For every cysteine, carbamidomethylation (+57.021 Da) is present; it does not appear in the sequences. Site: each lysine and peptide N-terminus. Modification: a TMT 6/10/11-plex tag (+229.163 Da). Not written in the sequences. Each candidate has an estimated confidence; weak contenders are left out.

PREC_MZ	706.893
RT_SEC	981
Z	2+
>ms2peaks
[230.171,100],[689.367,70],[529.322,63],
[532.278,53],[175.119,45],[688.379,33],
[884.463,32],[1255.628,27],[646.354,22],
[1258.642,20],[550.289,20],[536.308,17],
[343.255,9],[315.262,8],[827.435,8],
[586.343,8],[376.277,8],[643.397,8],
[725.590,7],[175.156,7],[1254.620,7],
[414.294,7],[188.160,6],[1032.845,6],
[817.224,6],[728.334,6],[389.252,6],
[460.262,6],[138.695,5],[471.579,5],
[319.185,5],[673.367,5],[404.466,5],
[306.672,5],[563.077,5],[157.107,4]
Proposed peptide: LADGPGHCK (very high)
Mods: only the fixed ones
Elemental formula: C55[13C]8H103N15[15N]2O17S
Matched intensity: 41%
Bond coverage: 7 of 8
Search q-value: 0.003
Source protein: CD5 antigen-like (CD5L, O43866)
Location: 140-148
Neutral mass: 1411.771 Da
Peak assignments: 376.277: y1, 536.308: y2, 673.367: y3, 827.435: y5, 884.463: y6, 343.255: b1, 414.294: b2, 529.322: b3, 586.343: b4, 315.262: a1, 230.171: tag ion

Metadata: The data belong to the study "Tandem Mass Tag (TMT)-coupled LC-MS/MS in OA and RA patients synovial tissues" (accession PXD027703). Species of origin: Homo sapiens. Sample details: run type: fraction series; material: synovial tissue; mixed groups: rheumatoid arthritis pools and osteoarthritis pools; extract: high pH reversed-phase peptide fraction. Protein cleavage by trypsin. The fragmentation method was HCD, and the measurements were made on Q Exactive.